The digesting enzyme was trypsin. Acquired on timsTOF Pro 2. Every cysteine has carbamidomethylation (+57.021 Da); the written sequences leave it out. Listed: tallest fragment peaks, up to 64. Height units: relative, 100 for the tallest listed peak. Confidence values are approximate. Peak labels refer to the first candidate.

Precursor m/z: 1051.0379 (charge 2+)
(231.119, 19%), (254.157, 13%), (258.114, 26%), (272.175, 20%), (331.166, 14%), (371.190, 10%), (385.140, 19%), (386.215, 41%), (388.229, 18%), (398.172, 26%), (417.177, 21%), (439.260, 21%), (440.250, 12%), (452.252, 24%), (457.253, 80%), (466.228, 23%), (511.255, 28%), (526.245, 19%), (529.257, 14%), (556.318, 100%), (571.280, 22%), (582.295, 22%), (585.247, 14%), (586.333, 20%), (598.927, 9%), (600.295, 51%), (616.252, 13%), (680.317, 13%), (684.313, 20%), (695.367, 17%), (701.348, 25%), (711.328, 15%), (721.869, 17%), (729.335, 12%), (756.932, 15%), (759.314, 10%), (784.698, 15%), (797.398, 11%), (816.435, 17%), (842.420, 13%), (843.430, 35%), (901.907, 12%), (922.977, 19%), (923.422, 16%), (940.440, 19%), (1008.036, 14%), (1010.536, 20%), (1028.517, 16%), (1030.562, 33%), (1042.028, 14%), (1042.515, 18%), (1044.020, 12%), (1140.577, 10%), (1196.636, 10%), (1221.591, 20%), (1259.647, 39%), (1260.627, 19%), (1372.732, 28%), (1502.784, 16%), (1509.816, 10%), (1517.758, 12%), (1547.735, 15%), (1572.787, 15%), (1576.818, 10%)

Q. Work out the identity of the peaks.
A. y2+ +PR (272.175) | y3+ +N (386.215) | y4+ +A (457.253) | y5+ +V (556.318) | y9+ (1030.562) | y11+ +DN (1259.647) | y12+ +I (1372.732) | y14+ +AE (1572.787) | b4+ (371.190) | b6+ +SA (529.257) | b7+ +A (600.295) | b8+ +E (729.335) | b9+ +I (842.420) | b6-H2O+ (511.255) | b7-H2O+ (582.295) | b8-H2O+ (711.328) | precursor-H2O++ (1042.028) | precursor-NH3++ (1042.515)

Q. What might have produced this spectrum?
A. AGELSAAEIDNLM(+15.99)TIVANPR
ID confidence: 98%

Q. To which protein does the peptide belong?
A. Small ribosomal subunit protein uS13z/uS13y/uS13x (RPS18A, P34788), residues 56 to 75; number of other genes with the same peptide: 2.

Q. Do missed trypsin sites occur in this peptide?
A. Missed sites: 0.